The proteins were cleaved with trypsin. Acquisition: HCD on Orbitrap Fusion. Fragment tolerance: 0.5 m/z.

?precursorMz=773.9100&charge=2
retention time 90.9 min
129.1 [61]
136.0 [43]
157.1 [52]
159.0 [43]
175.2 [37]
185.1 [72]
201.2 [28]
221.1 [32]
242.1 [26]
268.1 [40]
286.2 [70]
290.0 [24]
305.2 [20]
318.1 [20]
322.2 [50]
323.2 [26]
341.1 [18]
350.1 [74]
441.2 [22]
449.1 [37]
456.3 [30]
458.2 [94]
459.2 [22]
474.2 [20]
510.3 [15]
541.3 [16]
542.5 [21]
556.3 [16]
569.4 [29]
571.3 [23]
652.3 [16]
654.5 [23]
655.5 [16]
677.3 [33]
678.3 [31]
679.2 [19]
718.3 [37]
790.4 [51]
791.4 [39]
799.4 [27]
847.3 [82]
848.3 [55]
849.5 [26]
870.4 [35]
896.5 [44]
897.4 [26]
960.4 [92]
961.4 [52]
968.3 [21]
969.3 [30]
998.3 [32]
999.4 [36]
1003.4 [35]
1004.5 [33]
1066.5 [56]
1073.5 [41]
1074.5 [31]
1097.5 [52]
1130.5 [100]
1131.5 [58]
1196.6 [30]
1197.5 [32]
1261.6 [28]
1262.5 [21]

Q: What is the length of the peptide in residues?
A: 13 residues long.

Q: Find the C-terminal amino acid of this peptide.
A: R (arginine).

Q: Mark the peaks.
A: a2 at 157.1; immonium W at 159.0; y1 at 175.2; b2 at 185.1; b3-18 at 268.1; b3 at 286.2; y3-17 at 441.2; b5-18 at 456.3; y3 at 458.2; y3 M+1 at 459.2; b5 at 474.2; y4 at 571.3; y5 at 718.3; y6 at 847.3; y6 M+1 at 848.3; y7 at 960.4; y7 M+1 at 961.4; y8 at 1073.5; y8 M+1 at 1074.5; y9 at 1130.5; y9 M+1 at 1131.5; y10 at 1261.6; y10 M+1 at 1262.5

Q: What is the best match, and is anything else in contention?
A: LATMGLIEM[+15.9949]IPWR
Conf.: 99%

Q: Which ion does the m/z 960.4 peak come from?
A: At m/z 960.4 the ion is y7, which denotes the last 7 residues (IEMIPWR), charge 1+.

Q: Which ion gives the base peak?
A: It is y9 at m/z 1130.5: the last 9 residues (GLIEMIPWR), charge 1+.

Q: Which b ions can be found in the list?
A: b2, b3 and b5.